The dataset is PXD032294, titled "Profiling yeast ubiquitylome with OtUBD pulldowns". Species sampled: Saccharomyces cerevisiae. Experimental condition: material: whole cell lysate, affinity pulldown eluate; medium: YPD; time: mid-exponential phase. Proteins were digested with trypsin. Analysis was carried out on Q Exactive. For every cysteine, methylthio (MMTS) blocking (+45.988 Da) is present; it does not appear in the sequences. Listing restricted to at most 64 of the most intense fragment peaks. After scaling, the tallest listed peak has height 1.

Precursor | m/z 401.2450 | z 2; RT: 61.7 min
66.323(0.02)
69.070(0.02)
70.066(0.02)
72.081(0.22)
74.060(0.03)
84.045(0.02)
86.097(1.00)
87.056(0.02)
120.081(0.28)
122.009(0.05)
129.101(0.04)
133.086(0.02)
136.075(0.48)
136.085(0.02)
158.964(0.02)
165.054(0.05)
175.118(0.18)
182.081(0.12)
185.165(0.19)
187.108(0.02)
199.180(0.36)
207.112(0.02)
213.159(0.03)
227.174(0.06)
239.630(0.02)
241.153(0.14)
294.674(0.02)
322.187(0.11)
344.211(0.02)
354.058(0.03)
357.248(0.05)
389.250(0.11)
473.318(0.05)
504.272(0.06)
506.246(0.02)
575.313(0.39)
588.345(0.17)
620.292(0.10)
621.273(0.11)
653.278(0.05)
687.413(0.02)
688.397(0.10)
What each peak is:
y_1 175.118
y_3 389.250
y_4 504.272
y_5 575.313
y_6 688.397
b_2 227.174
a_2 199.180
immonium T 74.060
immonium L/I 86.097
Best hit: IIADTLR
ID confidence: 99%
Next best: none
Chemical formula: C35H64N10O11
Precursor error: -0.2 ppm
Explained intensity: 47%
Protein match: DNA-directed RNA polymerase I subunit RPA135 (RPA135, P22138)
Residues: 603-609
Precursor neutral mass: 800.475 Da
Order taken from the database: T5-L6